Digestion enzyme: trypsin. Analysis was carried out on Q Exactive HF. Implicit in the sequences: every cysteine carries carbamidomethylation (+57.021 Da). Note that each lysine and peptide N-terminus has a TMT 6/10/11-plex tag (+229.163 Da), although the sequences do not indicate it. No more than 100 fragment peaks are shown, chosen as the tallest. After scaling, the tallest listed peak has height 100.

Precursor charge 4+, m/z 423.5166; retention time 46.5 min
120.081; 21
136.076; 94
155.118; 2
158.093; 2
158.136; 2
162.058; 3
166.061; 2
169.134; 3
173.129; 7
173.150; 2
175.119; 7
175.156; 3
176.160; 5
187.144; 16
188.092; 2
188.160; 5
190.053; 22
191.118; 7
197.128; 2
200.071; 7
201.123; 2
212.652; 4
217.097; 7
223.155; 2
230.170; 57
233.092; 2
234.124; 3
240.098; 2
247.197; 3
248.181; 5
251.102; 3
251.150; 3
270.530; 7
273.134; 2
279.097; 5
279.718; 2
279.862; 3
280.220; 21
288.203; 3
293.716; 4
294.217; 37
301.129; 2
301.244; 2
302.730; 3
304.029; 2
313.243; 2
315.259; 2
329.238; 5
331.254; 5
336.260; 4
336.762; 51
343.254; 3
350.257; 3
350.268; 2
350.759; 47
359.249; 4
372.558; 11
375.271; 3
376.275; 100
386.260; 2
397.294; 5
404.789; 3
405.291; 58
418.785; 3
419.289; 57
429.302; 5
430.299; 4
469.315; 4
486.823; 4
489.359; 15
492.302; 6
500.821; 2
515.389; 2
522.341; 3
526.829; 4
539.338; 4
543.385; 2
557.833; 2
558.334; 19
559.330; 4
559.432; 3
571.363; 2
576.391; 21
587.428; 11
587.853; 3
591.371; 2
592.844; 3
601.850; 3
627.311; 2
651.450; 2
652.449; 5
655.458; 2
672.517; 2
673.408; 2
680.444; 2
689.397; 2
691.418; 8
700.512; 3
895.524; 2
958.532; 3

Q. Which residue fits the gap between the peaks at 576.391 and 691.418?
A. The difference is 115.027, which corresponds to aspartate (D), residue mass 115.027.

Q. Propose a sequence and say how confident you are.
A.
#1 KIHYDSIK, probability 0.99

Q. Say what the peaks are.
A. y1 = 376.275, y2 = 489.359, y3 = 576.391, y4 = 691.418, b1 = 587.428, b1(2+) = 294.217, b2 = 700.512, b2(2+) = 350.759, b3(2+) = 419.289, b3(3+) = 279.862, b4(2+) = 500.821, b5(2+) = 558.334, b5(3+) = 372.558, b6(2+) = 601.850, y1-NH3 = 359.249, y4-H2O = 673.408, b4-NH3(2+) = 492.302, b6-H2O(2+) = 592.844, a1 = 559.432, a2 = 672.517, internal SI-CO = 173.129, internal SI = 201.123, internal IH-CO = 223.155, internal YD-CO = 251.102, internal IH = 251.150, internal HY-CO = 273.134, internal YD = 279.097, internal HY = 301.129, imm. Y = 136.076, intact tag = 230.170

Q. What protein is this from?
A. Dimethylglycine dehydrogenase, mitochondrial (Dmgdh, Q9DBT9), residues 100 to 107.